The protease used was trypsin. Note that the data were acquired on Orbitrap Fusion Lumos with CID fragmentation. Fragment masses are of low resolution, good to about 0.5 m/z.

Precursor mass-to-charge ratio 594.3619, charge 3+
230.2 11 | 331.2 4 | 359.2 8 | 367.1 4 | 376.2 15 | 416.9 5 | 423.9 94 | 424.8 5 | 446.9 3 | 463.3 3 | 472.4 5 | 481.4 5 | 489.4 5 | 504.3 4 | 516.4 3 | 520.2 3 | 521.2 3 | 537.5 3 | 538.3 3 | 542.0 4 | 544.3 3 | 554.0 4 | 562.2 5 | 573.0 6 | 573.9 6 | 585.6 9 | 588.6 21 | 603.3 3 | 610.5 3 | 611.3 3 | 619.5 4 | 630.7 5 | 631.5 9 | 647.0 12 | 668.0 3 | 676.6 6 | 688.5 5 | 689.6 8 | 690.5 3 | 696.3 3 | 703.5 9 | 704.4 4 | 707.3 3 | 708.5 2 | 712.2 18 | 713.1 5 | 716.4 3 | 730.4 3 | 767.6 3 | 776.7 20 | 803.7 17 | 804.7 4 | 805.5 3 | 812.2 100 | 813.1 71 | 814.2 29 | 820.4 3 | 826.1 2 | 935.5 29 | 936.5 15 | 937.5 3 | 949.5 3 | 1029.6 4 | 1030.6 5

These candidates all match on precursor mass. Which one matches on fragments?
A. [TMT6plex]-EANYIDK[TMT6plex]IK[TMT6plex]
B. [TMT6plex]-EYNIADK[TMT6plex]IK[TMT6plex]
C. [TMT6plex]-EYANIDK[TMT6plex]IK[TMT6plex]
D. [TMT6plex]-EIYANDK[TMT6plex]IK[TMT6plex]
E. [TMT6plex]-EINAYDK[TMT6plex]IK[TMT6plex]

Candidate A, [TMT6plex]-EANYIDK[TMT6plex]IK[TMT6plex].

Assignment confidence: 0.99
Ion assignments:
y3++: 423.9
b6+: 935.5
parent-H2O+++: 588.6
y8++: 712.2
y1+: 376.2
b6+ M+1: 936.5
b7++: 647.0
b8++: 703.5
y7++: 676.6
y4++: 481.4
y2+: 489.4
a1+: 331.2
y6++: 619.5
b3+: 544.3
b4+: 707.3
b5+: 820.4